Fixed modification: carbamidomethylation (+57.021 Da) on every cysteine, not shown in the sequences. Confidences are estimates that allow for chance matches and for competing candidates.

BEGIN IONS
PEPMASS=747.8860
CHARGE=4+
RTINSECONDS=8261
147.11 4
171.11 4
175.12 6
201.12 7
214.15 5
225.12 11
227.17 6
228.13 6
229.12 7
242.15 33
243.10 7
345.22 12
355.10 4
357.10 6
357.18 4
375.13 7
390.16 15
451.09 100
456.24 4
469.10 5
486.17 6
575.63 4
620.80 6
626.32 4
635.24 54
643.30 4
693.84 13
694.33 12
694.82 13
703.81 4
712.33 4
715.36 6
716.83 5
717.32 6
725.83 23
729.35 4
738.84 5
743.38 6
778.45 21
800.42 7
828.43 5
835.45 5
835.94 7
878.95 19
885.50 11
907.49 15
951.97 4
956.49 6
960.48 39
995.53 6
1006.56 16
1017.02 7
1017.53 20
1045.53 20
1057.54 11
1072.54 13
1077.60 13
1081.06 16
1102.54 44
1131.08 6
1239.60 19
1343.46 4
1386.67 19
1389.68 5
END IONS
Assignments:
- y1, 175.12
- a2, 214.15
- b2-17, 225.12
- b2, 242.15
- y3, 345.22
- int GADL, 357.18
- int MGAD, 375.13
- int DLVQ, 456.24
- y12^2, 693.84
- b7-17, 712.33
- b7, 729.35
- y13^2, 743.38
- b8, 828.43
- y15^2, 835.45
- y16^2, 878.95
- y17-17^2, 951.97
- b9, 956.49
- y17^2, 960.48
- y18^2, 1017.02
- y9, 1045.53
- y19-17^2, 1072.54
- y19^2, 1081.06
- y10, 1102.54
- y11, 1239.60
- y12, 1386.67
Best match: LQMGADLVQIYSALVFHGPGFFHDVAR
Reliability: 99%
Modified residues: none
Intensity explained: 41%
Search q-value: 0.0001
Organism: Bdellovibrio bacteriovorus

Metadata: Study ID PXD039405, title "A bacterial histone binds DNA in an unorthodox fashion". Sample details: organism: Bdellovibrio bacteriovorus; material: cells; extract: whole cell extract; method: Q Exactive, HCD, 120 min gradient. Digestion was done with trypsin. Ions fragmented via HCD.